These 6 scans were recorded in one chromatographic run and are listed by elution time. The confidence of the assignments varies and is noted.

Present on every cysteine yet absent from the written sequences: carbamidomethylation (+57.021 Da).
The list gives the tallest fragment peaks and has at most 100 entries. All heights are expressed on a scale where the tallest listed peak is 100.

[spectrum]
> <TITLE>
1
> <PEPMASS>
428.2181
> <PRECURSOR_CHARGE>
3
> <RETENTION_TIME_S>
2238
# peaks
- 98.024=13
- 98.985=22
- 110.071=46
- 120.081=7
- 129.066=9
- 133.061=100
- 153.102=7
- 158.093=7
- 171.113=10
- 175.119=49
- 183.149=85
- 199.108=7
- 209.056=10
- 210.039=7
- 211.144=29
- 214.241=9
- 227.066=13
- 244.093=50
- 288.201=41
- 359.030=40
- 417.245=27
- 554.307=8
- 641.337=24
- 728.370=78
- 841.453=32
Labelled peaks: 175.119: y1+, 288.201: y2+, 417.245: y3+, 554.307: y4+, 641.337: y5+, 728.370: y6+, 841.453: y7+, 244.093: b2+, 158.093: y1-NH3+, 227.066: b2-NH3+, 171.113: internal TP-CO, 183.149: internal PL-CO, 199.108: internal TP, 211.144: internal PL, 110.071: H immonium
Top hit: DQTPLSSHELR [99%]
Error: +0.9 ppm
Precursor neutral mass: 1281.632 Da

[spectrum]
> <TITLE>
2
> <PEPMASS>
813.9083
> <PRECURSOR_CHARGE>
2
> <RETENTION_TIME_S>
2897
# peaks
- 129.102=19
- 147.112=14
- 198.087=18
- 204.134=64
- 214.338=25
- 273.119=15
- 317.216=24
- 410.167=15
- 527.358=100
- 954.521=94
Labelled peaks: 147.112: y1+, 204.134: y2+, 317.216: y3+, 527.358: y5+, 954.521: y10+, 273.119: b4+, 129.102: y1-H2O+, 198.087: b3-H2O+
Top hit: GGTGSQANPGDGTPLLGK [90%]
Error: +0.7 ppm
Precursor neutral mass: 1625.802 Da

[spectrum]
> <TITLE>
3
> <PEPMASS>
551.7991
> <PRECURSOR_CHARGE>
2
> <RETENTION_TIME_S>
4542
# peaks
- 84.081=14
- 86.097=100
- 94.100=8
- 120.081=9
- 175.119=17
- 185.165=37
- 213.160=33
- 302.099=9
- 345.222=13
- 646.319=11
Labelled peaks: 175.119: y1+, 345.222: y3+, 646.319: y6+, 213.160: b2+, 185.165: a2+, 302.099: internal GED, 86.097: L/I immonium
Top hit: VLLMGEDIGR [90%]
Error: -1.4 ppm
Precursor neutral mass: 1101.584 Da

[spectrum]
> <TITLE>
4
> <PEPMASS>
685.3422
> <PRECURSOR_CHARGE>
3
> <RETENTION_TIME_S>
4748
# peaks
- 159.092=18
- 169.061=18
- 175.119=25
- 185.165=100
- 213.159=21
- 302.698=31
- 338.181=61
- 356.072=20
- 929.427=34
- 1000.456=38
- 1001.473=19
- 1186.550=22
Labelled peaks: 175.119: y1+, 338.181: y2+, 929.427: y8+, 1000.456: y9+, 1186.550: y10+, 213.159: b2+, 185.165: a2+, 159.092: W immonium
Top hit: LVGEGDAILWAGPGHQDYR [90%]
Error: +1.5 ppm
Precursor neutral mass: 2053.005 Da

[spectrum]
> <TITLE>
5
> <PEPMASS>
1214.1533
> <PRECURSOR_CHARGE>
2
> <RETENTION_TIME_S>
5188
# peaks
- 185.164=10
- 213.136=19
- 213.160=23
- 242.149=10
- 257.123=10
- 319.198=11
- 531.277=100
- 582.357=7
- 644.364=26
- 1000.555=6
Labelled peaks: 319.198: y3+, 531.277: y5+, 644.364: y6+, 1000.555: y10+, 213.160: b2+, 582.357: b5+, 185.164: a2+, 242.149: internal IQ, 257.123: internal QQ
Top hit: IVIQQVEAEQTTSSGLVIPDTAK [90%]
Error: +0.7 ppm
Precursor neutral mass: 2426.292 Da

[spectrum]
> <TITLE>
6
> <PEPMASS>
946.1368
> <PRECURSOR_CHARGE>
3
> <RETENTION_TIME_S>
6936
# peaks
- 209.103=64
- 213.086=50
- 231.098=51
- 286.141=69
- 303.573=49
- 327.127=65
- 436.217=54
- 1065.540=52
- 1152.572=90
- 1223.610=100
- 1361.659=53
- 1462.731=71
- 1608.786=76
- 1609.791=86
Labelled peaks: 436.217: y4+, 1065.540: y11+, 1152.572: y12+, 1223.610: y13+, 1608.786: y16+, 286.141: b3+, 209.103: internal HA, 1609.791: y16+ M+1
Top hit: VGETGADTEIAAIFTHASGALSTSISSSR [60%]
Precursor neutral mass: 2835.389 Da

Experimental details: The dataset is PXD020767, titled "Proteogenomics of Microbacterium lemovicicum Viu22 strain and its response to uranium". The analysed material came from Microbacterium sp. LEw-1055. The sample: strain: Viu22. The digest was prepared with trypsin. Run on Q Exactive HF.